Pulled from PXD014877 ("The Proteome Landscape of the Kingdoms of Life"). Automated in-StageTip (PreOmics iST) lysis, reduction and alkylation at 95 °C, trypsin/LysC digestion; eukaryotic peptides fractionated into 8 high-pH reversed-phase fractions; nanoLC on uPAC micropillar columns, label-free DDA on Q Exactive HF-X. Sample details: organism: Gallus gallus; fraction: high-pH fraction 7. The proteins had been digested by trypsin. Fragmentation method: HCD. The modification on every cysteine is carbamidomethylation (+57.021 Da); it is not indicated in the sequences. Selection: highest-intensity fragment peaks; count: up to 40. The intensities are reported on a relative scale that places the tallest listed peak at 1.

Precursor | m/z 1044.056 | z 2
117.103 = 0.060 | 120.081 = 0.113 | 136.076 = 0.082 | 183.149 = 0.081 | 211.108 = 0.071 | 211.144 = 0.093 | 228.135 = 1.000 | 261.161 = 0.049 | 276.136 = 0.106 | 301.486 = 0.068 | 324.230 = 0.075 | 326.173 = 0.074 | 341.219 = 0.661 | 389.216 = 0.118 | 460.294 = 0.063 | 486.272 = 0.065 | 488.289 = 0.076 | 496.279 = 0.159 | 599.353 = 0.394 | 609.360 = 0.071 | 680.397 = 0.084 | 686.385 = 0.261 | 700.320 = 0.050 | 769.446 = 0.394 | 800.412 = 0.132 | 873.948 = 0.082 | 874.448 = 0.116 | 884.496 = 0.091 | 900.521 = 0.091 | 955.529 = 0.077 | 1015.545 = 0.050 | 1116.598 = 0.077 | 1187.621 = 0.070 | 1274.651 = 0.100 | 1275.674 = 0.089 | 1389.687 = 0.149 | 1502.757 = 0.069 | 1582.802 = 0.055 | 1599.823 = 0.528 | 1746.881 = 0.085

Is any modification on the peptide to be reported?
No modifications to list.

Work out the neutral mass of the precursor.
2086.097 Da = 2 × (m/z − 1.00728).

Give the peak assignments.
| m/z | ion |
|---|---|
| 389.216 | y3 |
| 599.353 | y5 |
| 686.385 | y6 |
| 900.521 | y8 |
| 1015.545 | y9 |
| 1116.598 | y10 |
| 1187.621 | y11 |
| 1274.651 | y12 |
| 1389.687 | y13 |
| 1502.757 | y14 |
| 1599.823 | y15 |
| 800.412 | y15 2+ |
| 1746.881 | y16 |
| 873.948 | y16 2+ |
| 228.135 | b2 |
| 341.219 | b3 |
| 488.289 | b4 |
| 1582.802 | y15-NH3 |
| 211.108 | b2-NH3 |
| 460.294 | a4 |
| 183.149 | int PI-CO |
| 211.144 | int PI |
| 261.161 | int IF |
| 326.173 | int PID |
| 486.272 | int QIFP |
| 120.081 | F immonium |
| 874.448 | y16 2+ M+1 |

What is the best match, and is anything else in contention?
VQIFPIDSATDTISPLNQK, confident